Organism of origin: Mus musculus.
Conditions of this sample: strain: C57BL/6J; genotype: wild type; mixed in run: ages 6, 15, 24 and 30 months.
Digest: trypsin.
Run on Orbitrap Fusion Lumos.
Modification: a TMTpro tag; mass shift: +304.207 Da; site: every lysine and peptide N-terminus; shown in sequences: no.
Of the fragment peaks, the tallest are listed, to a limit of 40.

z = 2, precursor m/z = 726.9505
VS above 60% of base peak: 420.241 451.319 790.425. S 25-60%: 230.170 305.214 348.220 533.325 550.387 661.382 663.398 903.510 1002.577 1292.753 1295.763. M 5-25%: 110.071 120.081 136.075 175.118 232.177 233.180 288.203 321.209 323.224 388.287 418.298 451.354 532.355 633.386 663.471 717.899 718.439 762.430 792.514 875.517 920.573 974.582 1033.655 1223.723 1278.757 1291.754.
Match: DIQELVK [near certain, 99%]
Mods: only the fixed ones | Formula: C53[13C]14H115N11[15N]4O19 | Mass error: +1.4 ppm | Cleavages seen: 6 of 6 | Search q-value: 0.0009 | Residues the ladder does not order: none
Fragment annotation: whole tag 305.214 | b1 420.241 | y1 451.319 | b2 533.325 | y2 550.387 | a3 633.386 | b3 661.382 | y3 663.471 | precursor-NH3++ 718.439 | a4 762.430 | b4 790.425 | y4 792.514 | a5 875.517 | b5 903.510 | y5 920.573 | a6 974.582 | b6 1002.577 | y6 1033.655